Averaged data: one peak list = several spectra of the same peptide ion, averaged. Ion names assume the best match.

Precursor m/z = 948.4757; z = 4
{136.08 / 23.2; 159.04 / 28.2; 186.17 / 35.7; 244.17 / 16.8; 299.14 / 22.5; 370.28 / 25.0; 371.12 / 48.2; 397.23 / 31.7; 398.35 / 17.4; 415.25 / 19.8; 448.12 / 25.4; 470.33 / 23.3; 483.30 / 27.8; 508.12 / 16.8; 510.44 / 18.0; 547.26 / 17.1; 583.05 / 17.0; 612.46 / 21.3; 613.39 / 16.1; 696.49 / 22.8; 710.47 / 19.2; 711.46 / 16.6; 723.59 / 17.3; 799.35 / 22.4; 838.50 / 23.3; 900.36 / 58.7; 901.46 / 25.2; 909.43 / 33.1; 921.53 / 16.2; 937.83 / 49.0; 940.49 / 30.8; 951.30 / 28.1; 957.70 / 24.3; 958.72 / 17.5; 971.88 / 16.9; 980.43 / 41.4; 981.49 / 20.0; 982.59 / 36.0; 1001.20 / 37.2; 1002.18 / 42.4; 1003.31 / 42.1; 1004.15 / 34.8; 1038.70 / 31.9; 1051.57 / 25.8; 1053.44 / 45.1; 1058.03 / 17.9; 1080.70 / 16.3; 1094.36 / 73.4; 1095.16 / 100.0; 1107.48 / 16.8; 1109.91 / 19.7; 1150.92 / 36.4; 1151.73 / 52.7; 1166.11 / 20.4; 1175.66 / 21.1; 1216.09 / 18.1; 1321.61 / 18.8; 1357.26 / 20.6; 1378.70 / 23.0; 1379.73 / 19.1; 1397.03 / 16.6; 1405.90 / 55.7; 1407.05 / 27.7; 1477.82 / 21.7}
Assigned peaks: 448.12 is y4, 547.26 is y5, 710.47 is y6, 838.50 is y7, 909.43 is y8, 980.43 is y9, 1051.57 is y10, 1477.82 is y14, 957.70 is y18²⁺, 1001.20 is y19²⁺, 1094.36 is y20²⁺, 1150.92 is y21²⁺, 186.17 is b2, 299.14 is b3, 370.28 is b4, 483.30 is b5, 612.46 is b6, 982.59 is b10, 1378.70 is b14, 1321.61 is b25²⁺, 244.17 is y2-H2O, 1175.66 is b12-NH3, 136.08 is Y immonium, 159.04 is W immonium, 981.49 is y9 M+1, 1379.73 is b14 M+1
Proposed peptides:
* GQIAIEAGLEPLADLLWSDPSHTPEVAAAQYVDADK (0.99)
Chemical formula: C169H260N42O57
Explained intensity: 39%

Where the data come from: The sample material stems from Escherichia coli. Precursors were fragmented using HCD. MS2 resolution: low (0.5 m/z tolerance).